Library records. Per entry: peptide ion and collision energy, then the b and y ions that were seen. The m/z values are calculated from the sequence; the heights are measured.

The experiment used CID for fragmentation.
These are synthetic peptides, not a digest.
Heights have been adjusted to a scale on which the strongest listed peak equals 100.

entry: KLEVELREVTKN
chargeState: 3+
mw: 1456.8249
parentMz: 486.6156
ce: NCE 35
m/z	Relative	label
186.118	1	b3++
231.140	1	y4++
242.186	3	b2
261.156	2	y2
300.174	1	b5++
362.203	3	y3
371.229	5	b3
373.711	6	y6++
430.253	87	y7++
434.766	3	b7++
461.272	3	y4
470.297	4	b4
494.775	2	y8++
499.287	2	b8++
544.309	11	y9++
548.822	7	b9++
599.340	61	b5
599.346	61	b10++
608.830	48	y10++
663.393	100	b11++
665.372	82	y11++
712.424	1	b6
746.416	2	y6
859.500	2	y7
868.525	1	b7
988.542	1	y8
997.568	1	b8
1087.611	1	y9
1096.636	2	b9
1197.684	3	b10
1216.653	1	y10

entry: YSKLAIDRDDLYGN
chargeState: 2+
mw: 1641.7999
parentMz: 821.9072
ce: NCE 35
m/z	Relative	label
251.103	1	b2
353.146	7	y3
379.198	5	b3
396.219	1	b7++
426.696	2	y7++
466.230	4	y4
474.269	13	b8++
484.209	1	y8++
492.282	18	b4
540.751	1	y9++
563.319	11	b5
576.270	3	y10++
581.257	3	y5
589.296	8	b10++
645.838	25	b11++
676.403	15	b6
696.284	1	y6
696.859	25	y12++
727.370	100	b12++
740.376	6	y13++
755.880	45	b13++
791.430	21	b7
852.385	28	y7
947.531	7	b8
967.412	31	y8
1062.558	16	b9
1080.496	32	y9
1151.533	48	y10
1177.585	25	b10
1264.617	25	y11
1290.669	31	b11
1392.712	1	y12
1453.732	3	b12
1479.744	1	y13
1510.754	1	b13

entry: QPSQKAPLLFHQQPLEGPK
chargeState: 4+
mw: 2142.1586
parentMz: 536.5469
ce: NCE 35
m/z	Relative	label
215.618	1	y4++
226.119	1	b2
244.166	1	y2
272.160	1	y5++
285.156	1	b5++
301.187	3	y3
313.151	3	b3
320.674	3	b6++
320.687	3	y6++
345.186	1	y9+++
430.230	2	y4
431.903	2	y11+++
441.209	1	b4
448.745	5	y8++
459.254	3	b12+++
482.285	1	b9++
501.940	49	b13+++
501.949	49	y13+++
517.275	5	y9++
525.628	15	y14+++
543.314	1	y5
555.819	1	b10++
568.326	5	y15+++
569.304	1	b5
571.986	1	b15+++
590.809	14	y10++
611.012	1	y16+++
624.348	3	b11++
634.007	1	b17+++
640.341	14	b6
640.366	14	y6
647.351	15	y11++
666.358	1	b18+++
672.374	2	y18+++
688.378	1	b12++
703.893	10	y12++
752.407	100	b13++
752.420	100	y13++
768.425	1	y7
787.938	6	y14++
850.478	1	b8
851.986	1	y15++
857.475	1	b15++
896.484	1	y8
999.034	1	b18++
1033.542	1	y9

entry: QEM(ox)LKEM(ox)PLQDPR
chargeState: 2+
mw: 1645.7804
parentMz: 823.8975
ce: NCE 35
m/z	Relative	label
258.108	1	b2
272.172	100	y2
363.201	1	y6++
387.199	2	y3
388.186	5	b6++
405.144	2	b3
501.240	2	y8++
510.230	1	b8++
515.257	1	y4
518.228	2	b4
565.287	4	y9++
566.772	1	b9++
628.341	3	y5
630.802	1	b10++
646.323	2	b5
688.315	1	b11++
695.347	5	y11++
725.394	12	y6
759.868	5	y12++
775.365	4	b6
872.429	5	y7
922.401	5	b7
1001.472	9	y8
1129.567	2	y9
1132.538	1	b9
1242.651	1	y10
1260.596	2	b10
1375.623	87	b11
1389.687	1	y11
1472.676	3	b12
1518.729	1	y12

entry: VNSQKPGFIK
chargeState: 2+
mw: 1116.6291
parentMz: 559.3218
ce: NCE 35
m/z	Relative	label
214.119	20	b2
260.197	11	y2
279.156	1	b5++
281.173	1	y5++
301.151	10	b3
345.221	1	y6++
356.193	1	b7++
407.265	5	y3
409.250	2	y7++
429.209	8	b4
452.766	89	y8++
464.287	8	y4
486.269	2	b9++
509.788	100	y9++
561.340	6	y5
654.357	2	b6
689.434	44	y6
711.378	1	b7
817.493	17	y7
858.447	14	b8
904.525	68	y8
971.531	28	b9
1018.568	4	y9

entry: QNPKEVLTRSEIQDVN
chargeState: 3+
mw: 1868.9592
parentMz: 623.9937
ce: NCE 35
m/z	Relative	label
232.129	1	y2
243.109	1	b2
299.153	1	b5++
340.162	1	b3
347.156	2	y3
348.687	1	b6++
405.229	1	b7++
455.753	1	b8++
468.257	1	b4
475.215	4	y4
531.265	1	y9++
533.804	1	b9++
577.320	1	b10++
587.807	1	y10++
588.299	3	y5
637.341	1	y11++
641.841	3	b11++
696.367	1	b6
698.383	8	b12++
701.862	1	y12++
717.341	1	y6
762.412	11	b13++
804.373	1	y7
809.452	1	b7
814.436	2	y14++
819.926	27	b14++
869.460	100	b15++
910.499	1	b8
960.474	1	y8
1061.522	1	y9
1066.600	1	b9
1153.632	1	b10
1174.606	1	y10
1273.675	1	y11
1282.675	1	b11
1395.759	1	b12